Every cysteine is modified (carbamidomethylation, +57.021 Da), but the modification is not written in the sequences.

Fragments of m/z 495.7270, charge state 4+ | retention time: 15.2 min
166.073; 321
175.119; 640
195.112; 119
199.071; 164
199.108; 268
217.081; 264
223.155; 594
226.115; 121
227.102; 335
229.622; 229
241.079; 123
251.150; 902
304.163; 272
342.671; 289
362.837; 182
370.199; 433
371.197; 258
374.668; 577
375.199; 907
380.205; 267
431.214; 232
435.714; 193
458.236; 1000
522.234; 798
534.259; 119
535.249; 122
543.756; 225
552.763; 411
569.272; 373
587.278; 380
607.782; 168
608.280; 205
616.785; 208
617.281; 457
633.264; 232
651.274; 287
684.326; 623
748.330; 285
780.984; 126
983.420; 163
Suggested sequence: HLHNKQESEEPEM[+15.9949]AER [90%]
Mods: oxidation on M13 | Monoisotopic mass: 1978.8803 Da | Precursor error: -0.7 ppm | Matched intensity: 78% | Bond coverage: 7 of 15 | Source protein: C-terminal processing peptidase (ctpA, Q1LRU0) | Neutral mass: 1978.879 Da | Order taken from the database: H1-L2, H3-E10
Labelled peaks: 458.236 [y4-CH4SO]; 375.199 [y3]; 251.150 [b2]; 522.234 [y4]; 175.119 [y1]; 684.326 [y6-CH4SO]; 223.155 [a2]; 374.668 [y6++]; 370.199 [b3-H2O]; 587.278 [y5-CH4SO]; 227.102 [internal EP]; 342.671 [y6-CH4SO++]; 651.274 [y5]; 748.330 [y6]; 304.163 [y2]; 199.108 [internal EP-CO]; 380.205 [internal HNK]; 217.081 [internal ES]; 371.197 [b6-NH3++]; 633.264 [y5-H2O]; 543.756 [b9-NH3++]; 616.785 [b10++]; 608.280 [b10-H2O++ isotope]; 435.714 [b7-NH3++]; 607.782 [b10-H2O++]; 199.071 [internal ES-H2O]

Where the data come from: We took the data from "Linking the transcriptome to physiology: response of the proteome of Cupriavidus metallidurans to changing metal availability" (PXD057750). organism=Cupriavidus metallidurans CH34. Cupriavidus metallidurans CH34 and its plasmid-free derivative AE104 were challenged with a toxic metal mix or starved of metals with EDTA and compared with untreated controls. Label-free bottom-up proteomics measured the proteome changes after 3 hours (1.5 cell duplications), in soluble and membrane fractions. Sample details: medium: Tris-buffered mineral salt medium with sodium gluconate. Protease for the digest: trypsin. Precursors were fragmented using HCD; instrument: Orbitrap Exploris 480.